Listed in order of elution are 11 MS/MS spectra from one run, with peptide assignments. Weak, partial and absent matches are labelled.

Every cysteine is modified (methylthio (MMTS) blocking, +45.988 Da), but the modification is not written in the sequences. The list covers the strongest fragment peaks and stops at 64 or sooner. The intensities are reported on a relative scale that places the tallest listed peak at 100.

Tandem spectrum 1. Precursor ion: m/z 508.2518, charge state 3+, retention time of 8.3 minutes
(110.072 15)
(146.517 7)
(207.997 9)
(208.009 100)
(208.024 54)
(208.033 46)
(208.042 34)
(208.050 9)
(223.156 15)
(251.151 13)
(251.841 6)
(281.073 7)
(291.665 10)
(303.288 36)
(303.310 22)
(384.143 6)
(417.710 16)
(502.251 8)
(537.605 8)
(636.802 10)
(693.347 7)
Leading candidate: HLHSVDHN[+0.9840]HNRR (confidence 60%) / HLHSVDHNHN[+0.9840]RR (confidence 15%) / something unlisted (confidence 25%)
Too few site-determining ions to place the modification firmly.
Assignments for the leading candidate:
291.67,y4++
417.71,y6++
636.80,y10++
693.35,y11++
251.15,b2
223.16,a2
502.25,p-H2O+++
110.07,immonium H

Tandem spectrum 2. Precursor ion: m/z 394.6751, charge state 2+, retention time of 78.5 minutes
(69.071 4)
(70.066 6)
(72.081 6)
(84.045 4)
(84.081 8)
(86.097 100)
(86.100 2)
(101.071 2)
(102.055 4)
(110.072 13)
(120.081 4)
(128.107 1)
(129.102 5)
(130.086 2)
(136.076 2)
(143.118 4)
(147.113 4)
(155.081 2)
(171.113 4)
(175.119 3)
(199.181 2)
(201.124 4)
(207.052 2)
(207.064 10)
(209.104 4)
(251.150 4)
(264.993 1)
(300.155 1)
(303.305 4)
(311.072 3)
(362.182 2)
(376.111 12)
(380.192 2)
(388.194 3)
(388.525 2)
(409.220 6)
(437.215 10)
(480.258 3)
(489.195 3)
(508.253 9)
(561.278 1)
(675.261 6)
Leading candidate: no reliable match

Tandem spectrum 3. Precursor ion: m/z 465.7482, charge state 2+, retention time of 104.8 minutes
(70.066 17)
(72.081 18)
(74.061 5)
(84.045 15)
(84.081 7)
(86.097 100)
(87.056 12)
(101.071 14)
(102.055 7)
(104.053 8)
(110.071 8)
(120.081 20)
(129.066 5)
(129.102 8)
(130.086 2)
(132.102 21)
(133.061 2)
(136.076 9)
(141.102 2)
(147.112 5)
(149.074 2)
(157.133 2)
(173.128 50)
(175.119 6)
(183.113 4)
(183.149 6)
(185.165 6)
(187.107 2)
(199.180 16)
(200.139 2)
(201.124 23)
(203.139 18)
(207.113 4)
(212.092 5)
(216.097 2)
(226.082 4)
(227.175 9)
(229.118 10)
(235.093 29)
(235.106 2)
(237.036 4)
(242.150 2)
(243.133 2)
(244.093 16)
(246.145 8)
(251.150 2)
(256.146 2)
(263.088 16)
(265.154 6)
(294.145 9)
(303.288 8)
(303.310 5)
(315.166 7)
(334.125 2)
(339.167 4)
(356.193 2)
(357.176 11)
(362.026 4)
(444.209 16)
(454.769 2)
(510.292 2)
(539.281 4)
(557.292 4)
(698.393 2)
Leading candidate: TVNELQNL (confidence 99%)
Formula: C39H67N11O15
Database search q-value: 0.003
Assignments:
132.10,y1
246.15,y2
201.12,b2
315.17,b3
444.21,b4
557.29,b5
229.12,y2-NH3
356.19,y3-H2O
357.18,y3-NH3
183.11,b2-H2O
539.28,b5-H2O
74.06,a1
173.13,a2
216.10,internal-NE-CO
226.08,internal-NE-H2O
242.15,internal-LQ
243.13,internal-EL
244.09,internal-NE
72.08,immonium V
84.05,immonium E-H2O
86.10,immonium L/I
87.06,immonium N
101.07,immonium Q
102.06,immonium E

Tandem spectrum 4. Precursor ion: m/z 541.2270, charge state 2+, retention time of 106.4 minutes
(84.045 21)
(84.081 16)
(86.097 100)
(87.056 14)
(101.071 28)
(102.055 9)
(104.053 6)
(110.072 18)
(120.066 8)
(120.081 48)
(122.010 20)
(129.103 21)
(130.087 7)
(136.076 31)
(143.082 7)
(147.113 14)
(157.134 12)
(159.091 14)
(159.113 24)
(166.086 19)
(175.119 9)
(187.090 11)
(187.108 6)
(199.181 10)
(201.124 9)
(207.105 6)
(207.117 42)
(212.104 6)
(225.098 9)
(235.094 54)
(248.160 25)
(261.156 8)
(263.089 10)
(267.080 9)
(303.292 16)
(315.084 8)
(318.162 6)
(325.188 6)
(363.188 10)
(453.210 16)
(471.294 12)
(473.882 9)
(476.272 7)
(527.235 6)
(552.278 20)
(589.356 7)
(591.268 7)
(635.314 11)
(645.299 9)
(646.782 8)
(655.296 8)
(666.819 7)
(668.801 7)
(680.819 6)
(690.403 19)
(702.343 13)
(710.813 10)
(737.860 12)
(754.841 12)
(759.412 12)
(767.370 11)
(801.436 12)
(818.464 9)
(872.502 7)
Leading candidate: HSVEVTNCF (confidence 80%) / something unlisted (confidence 20%)
Assignments:
166.09,y1
315.08,y2
225.10,b2
453.21,b4
552.28,b5
767.37,b7
635.31,b6-H2O
318.16,b6-H2O++
84.05,immonium E-H2O
87.06,immonium N
102.06,immonium E
110.07,immonium H
120.08,immonium F

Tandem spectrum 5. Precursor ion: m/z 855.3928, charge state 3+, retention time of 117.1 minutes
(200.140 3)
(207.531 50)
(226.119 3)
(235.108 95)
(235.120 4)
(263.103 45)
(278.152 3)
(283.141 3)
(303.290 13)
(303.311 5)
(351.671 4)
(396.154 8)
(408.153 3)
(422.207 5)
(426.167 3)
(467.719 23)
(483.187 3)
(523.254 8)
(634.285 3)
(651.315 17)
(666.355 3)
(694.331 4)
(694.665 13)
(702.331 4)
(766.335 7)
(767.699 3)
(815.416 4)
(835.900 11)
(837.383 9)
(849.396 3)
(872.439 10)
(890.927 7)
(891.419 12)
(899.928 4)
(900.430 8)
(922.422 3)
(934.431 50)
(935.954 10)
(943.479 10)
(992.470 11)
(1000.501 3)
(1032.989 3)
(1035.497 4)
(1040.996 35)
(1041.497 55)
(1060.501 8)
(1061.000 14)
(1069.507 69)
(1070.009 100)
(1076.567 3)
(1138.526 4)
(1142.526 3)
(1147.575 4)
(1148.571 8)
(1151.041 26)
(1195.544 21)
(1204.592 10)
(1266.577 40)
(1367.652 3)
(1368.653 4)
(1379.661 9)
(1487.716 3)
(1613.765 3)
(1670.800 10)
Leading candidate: DFYGPNAQGPHIAGGFPADQTGSMK isolated at M+1 (confidence 99%)
Formula: C113H163N31O36S
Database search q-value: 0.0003
Protein match: RNA-binding protein 20 (Rbm20, Q3UQS8)
Organism: Mus musculus
Assignments:
278.15,y2
422.21,y4
523.25,y5
651.32,y6
766.34,y7
837.38,y8
934.43,y9
467.72,y9++
1138.53,y11
1195.54,y12
1266.58,y13
1379.66,y14
1613.77,y16
1670.80,y17
835.90,y17++
899.93,y18++
992.47,y20++
1041.00,y21++
1069.51,y22++
1151.04,y23++
767.70,y23+++
263.10,b2
426.17,b3
483.19,b4
634.29,y6-NH3
890.93,y18-H2O++
891.42,y18-NH3++
1060.50,y22-H2O++
1061.00,y22-NH3++
1142.53,y23-NH3++
408.15,b3-H2O
235.11,a2
235.12,internal-PH
283.14,internal-PNA
900.43,y18++ 13C
1041.50,y21++ 13C
1070.01,y22++ 13C

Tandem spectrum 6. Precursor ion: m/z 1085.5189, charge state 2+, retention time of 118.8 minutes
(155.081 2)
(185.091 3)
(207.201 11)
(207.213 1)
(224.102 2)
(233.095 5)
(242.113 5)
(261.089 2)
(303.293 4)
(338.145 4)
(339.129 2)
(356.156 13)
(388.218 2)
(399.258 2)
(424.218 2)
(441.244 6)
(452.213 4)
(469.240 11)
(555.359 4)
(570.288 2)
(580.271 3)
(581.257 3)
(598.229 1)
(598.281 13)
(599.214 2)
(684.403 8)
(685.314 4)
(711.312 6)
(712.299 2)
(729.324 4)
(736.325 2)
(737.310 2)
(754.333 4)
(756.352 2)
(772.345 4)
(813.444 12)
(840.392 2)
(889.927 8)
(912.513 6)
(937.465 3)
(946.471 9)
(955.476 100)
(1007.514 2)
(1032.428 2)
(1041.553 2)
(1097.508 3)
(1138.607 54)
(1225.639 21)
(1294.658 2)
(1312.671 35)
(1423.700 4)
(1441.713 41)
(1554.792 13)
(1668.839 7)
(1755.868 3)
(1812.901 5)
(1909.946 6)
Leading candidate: EMPGSNIESSPEVEERPAVL (confidence 99%)
Formula: C91H148N24O35S
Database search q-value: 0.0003
Protein match: Serine/arginine repetitive matrix protein 2 (Srrm2, Q8BTI8)
Organism: Mus musculus
Assignments:
399.26,y4
555.36,y5
684.40,y6
813.44,y7
912.51,y8
1041.55,y9
1138.61,y10
1225.64,y11
1312.67,y12
1441.71,y13
1554.79,y14
1668.84,y15
1755.87,y16
1812.90,y17
1909.95,y18
955.48,y18++
261.09,b2
729.32,b7
1032.43,b10
1294.66,y12-H2O
1423.70,y13-H2O
946.47,y18-H2O++
598.23,b6-H2O
599.21,b6-NH3
711.31,b7-H2O
712.30,b7-NH3
233.10,a2
155.08,internal-PG
185.09,internal-SP
224.10,internal-PGS-H2O
242.11,internal-PGS
356.16,internal-PGSN
469.24,internal-PGSNI
598.28,internal-PGSNIE

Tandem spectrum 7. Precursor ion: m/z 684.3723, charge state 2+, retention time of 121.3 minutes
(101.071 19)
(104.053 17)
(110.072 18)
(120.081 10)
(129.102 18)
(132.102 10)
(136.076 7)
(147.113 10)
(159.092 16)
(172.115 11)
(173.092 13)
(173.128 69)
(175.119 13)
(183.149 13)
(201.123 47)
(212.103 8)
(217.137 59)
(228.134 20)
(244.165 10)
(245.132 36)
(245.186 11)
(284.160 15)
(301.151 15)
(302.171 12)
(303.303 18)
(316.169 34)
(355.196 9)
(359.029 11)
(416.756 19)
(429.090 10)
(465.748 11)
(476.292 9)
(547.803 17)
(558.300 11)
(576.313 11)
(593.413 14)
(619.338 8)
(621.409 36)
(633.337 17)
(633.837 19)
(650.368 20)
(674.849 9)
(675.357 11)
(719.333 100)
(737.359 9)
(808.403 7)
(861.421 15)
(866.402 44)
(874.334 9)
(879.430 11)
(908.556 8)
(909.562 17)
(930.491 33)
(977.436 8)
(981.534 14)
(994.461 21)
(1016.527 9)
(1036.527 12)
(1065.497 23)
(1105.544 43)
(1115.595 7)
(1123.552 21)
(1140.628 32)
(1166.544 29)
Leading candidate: MLAAPNHTSLSIL (confidence 99%)
Formula: C60H102N16O18S
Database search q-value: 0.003
Protein match: Metastasis-associated protein MTA3 (Mta3, Q924K8)
Organism: Mus musculus
Assignments:
132.10,y1
245.19,y2
981.53,y9
245.13,b2
316.17,b3
1036.53,b10
1123.55,b11
1105.54,b11-H2O
217.14,a2
284.16,internal-TSL-H2O
302.17,internal-TSL
104.05,immonium M
110.07,immonium H

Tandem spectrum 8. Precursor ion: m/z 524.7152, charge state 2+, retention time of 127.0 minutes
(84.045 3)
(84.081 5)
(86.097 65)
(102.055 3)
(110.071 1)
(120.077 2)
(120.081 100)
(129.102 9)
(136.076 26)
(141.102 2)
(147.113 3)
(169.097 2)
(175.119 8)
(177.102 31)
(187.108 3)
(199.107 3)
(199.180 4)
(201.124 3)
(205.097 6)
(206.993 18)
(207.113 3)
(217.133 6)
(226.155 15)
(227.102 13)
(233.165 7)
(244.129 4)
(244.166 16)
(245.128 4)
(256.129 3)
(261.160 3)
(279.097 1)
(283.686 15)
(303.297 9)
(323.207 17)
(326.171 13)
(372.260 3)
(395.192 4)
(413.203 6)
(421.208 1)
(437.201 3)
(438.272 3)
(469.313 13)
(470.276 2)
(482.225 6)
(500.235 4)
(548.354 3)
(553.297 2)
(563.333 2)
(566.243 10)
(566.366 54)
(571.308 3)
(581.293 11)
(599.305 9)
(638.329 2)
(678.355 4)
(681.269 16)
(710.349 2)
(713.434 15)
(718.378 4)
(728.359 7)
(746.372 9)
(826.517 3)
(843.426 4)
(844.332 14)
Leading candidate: GFYDECLR (confidence 75%) / something unlisted (confidence 25%)
Assignments:
175.12,y1
437.20,y3
566.24,y4
681.27,y5
844.33,y6
205.10,b2
177.10,a2
279.10,internal-YD
84.05,immonium E-H2O
86.10,immonium L/I
102.06,immonium E
120.08,immonium F
136.08,immonium Y

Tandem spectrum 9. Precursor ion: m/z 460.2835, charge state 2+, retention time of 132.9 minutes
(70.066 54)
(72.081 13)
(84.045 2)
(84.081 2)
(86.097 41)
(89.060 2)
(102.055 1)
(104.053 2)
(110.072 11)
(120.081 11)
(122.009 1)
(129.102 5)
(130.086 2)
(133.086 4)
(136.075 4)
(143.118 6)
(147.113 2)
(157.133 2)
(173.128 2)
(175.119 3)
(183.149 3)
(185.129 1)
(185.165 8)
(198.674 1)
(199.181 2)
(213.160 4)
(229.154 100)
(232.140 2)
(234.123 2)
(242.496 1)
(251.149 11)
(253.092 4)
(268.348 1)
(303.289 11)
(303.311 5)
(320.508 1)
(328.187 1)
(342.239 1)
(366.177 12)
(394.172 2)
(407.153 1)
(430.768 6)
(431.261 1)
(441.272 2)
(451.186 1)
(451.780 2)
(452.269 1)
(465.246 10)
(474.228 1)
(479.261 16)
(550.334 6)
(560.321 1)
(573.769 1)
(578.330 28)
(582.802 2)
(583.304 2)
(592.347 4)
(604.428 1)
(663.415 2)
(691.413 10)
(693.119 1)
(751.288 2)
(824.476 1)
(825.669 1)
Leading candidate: LHDLVLPL (confidence 95%)
Formula: C44H74N10O11
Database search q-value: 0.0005
Protein match: Proline-, glutamic acid- and leucine-rich protein 1 (Pelp1, Q9DBD5)
Organism: Mus musculus
Assignments:
229.15,y2
342.24,y3
251.15,b2
366.18,b3
479.26,b4
578.33,b5
691.41,b6
560.32,b5-H2O
550.33,a5
663.42,a6
185.17,internal-LV-CO
213.16,internal-LV
253.09,internal-HD
328.19,internal-DLV
441.27,internal-DLVL
465.25,internal-HDLV
70.07,immonium P
72.08,immonium V
86.10,immonium L/I
110.07,immonium H

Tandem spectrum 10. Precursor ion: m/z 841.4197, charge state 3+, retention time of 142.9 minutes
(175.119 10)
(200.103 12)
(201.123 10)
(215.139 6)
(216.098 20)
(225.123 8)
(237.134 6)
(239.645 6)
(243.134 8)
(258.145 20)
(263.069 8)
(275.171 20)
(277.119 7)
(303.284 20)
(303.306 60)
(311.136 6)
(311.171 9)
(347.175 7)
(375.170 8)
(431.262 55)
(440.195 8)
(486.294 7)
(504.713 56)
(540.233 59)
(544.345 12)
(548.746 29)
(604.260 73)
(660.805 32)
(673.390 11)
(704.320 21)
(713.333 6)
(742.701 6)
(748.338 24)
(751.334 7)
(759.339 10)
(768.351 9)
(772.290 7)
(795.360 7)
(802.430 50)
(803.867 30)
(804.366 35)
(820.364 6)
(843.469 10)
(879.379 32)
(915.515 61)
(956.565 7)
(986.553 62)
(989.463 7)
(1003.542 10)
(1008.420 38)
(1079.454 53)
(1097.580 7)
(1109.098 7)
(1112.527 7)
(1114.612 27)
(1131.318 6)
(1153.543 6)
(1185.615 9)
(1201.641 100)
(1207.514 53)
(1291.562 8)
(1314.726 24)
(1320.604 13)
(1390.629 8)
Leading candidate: VHAHSSEMEAQLSQALEELGVQK isolated at M+1 (confidence 99%)
Formula: C106H173N31O38S
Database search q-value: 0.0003
Protein match: Mitotic spindle assembly checkpoint protein MAD1 (Mad1l1, Q9WTX8)
Organism: Mus musculus
Assignments:
275.17,y2
431.26,y4
544.35,y5
673.39,y6
802.43,y7
915.52,y8
986.55,y9
1114.61,y10
1201.64,y11
1314.73,y12
237.13,b2
748.34,b7
879.38,b8
440.20,b8++
1008.42,b9
504.71,b9++
1079.45,b10
540.23,b10++
1207.51,b11
604.26,b11++
1320.60,b12
660.81,b12++
704.32,b13++
768.35,b14++
803.87,b15++
989.46,b18++
258.15,y2-NH3
1097.58,y10-NH3
759.34,b14-H2O++
795.36,b15-NH3++
200.10,internal-AQ
201.12,internal-LS
215.14,internal-LE-CO
216.10,internal-SQ
225.12,internal-LE-H2O
243.13,internal-LE
804.37,b15++ 13C

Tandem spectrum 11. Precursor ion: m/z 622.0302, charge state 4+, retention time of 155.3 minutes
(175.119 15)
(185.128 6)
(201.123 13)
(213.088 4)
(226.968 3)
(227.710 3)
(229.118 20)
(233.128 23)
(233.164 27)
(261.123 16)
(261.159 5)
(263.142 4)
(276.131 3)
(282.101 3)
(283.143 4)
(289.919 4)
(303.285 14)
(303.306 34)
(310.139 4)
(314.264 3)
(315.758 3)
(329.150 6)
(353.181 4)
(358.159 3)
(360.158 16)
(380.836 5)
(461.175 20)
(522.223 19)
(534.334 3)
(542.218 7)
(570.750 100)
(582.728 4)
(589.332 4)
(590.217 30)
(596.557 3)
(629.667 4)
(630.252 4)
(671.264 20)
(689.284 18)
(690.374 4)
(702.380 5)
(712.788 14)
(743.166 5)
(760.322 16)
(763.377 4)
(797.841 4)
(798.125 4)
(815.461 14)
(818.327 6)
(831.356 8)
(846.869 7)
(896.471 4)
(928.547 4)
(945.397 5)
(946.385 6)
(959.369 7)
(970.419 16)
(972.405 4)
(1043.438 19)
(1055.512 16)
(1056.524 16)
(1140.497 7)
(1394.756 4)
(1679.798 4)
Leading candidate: LFQEEFPGIPYPPDAAVECHR, carrying an aluminium ion in place of three protons (+23.958 Da) at an undetermined site (confidence 90%)
Assignments:
175.12,y1
461.18,y3
590.22,y4
689.28,y5
760.32,y6
831.36,y7
946.39,y8
1043.44,y9
522.22,y9++
1140.50,y10
570.75,y10++
380.84,y10+++
261.16,b2
542.22,b4
671.26,b5
818.33,b6
972.41,b8
233.16,a2
201.12,internal-VE-CO
213.09,internal-PD
229.12,internal-VE
233.13,internal-PY-CO
261.12,internal-PY
310.14,internal-PPD

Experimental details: organism=Mus musculus. The study asks how Fgf/Erk signalling inhibition in mouse trophoblast stem cells turns the repressor Erf into a partner of the NCoR1/2 co-repressor complex to drive differentiation. Flag-tagged Erf or Tbl1x was pulled down from nuclear extracts of PD0325901-treated cells and interactors were identified by mass spectrometry. These two runs are Tbl1x-3xFlag pull-downs after PD treatment. Experimental condition: strain: TSGFP trophoblast stem cell line; material: trophoblast stem cells; genotype: Tbl1x-3xFlag overexpression; treatment: PD0325901; dose: 3 µM; extract: anti-FLAG co-immunoprecipitation of nuclear extract, on-bead digest; method: Q Exactive HF. The protease here was trypsin. Tandem mass spectra were obtained by HCD.